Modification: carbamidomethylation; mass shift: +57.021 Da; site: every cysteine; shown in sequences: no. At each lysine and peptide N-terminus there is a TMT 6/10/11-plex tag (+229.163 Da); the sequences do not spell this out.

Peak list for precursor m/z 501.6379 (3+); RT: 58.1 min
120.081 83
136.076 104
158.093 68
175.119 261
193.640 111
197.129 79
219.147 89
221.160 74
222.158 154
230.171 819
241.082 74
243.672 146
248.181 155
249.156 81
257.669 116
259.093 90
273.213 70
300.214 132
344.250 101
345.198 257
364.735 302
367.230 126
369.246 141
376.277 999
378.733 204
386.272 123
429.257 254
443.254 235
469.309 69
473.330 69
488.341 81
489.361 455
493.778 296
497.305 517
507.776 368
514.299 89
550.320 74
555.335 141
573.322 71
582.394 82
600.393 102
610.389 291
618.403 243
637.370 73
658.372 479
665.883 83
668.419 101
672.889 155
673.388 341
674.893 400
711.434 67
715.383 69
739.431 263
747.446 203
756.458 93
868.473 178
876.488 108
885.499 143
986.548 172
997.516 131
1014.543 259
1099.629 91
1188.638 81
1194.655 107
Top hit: RQLEEEIK [near certain]
Theoretical neutral mass: 1501.8870 Da | Precursor error: +3.2 ppm | Protein's organism: Mus musculus | Precursor neutral mass: 1501.892 Da
Ion assignments: b1(2+) at 193.640; tag ion at 230.171; int(EE-H2O) at 241.082; b2-NH3(2+) at 249.156; b2(2+) at 257.669; int(EE) at 259.093; y1 at 376.277; b4(2+) at 378.733; b1 at 386.272; b5(2+) at 443.254; y2 at 489.361; b2-NH3 at 497.305; b6(2+) at 507.776; y7-H2O(2+) at 550.320; y3-H2O at 600.393; b3-NH3 at 610.389; y3 at 618.403; b4-NH3 at 739.431; y4 at 747.446; b4 at 756.458; b5-NH3 at 868.473; y5 at 876.488; b5 at 885.499; a6 at 986.548; b6-NH3 at 997.516; b6 at 1014.543; y7-H2O at 1099.629

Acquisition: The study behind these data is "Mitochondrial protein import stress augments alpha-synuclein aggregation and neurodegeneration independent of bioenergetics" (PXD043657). Taxon: Mus musculus. Sample details: material: spinal cord, Triton X-100 insoluble fraction; extract: 0.5% Triton X-100 insoluble fraction. Protease used: trypsin. Data acquired on Orbitrap Fusion Lumos.